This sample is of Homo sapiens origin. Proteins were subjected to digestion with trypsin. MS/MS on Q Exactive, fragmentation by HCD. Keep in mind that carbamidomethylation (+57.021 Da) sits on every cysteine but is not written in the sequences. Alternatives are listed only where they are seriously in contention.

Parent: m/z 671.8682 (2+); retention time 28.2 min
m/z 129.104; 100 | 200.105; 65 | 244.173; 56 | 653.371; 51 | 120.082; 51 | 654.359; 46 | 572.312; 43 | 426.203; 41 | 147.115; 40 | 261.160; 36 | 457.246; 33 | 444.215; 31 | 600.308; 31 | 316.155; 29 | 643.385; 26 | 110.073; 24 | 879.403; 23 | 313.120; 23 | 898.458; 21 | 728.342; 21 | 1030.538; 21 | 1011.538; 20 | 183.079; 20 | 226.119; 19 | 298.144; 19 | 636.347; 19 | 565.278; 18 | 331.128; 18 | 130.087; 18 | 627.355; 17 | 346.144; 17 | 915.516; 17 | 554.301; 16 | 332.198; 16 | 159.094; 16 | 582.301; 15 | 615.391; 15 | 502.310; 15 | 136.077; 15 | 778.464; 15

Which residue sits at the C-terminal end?
Lysine, symbol K.

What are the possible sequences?
AQIDHYLGLANK, secure, 99%

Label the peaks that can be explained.
110.073: imm H, 129.104: y1-H2O+, 130.087: y1-NH3+, 136.077: imm Y, 147.115: y1+, 183.079: b2-NH3+, 200.105: b2+, 261.160: y2+, 332.198: y3+, 502.310: y5+, 565.278: b5+, 572.312: y10++, 615.391: y6+, 636.347: y11++, 728.342: b6+, 778.464: y7+, 898.458: b8+, 915.516: y8+, 1011.538: b9+, 1030.538: y9+

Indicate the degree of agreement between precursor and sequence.
Referenced to the computed m/z of 671.8593, the error is +13.2 ppm.

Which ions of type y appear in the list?
y1, y2, y3, y5, y6, y7, y8, y9, y10 and y11.

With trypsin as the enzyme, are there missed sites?
Count: 0.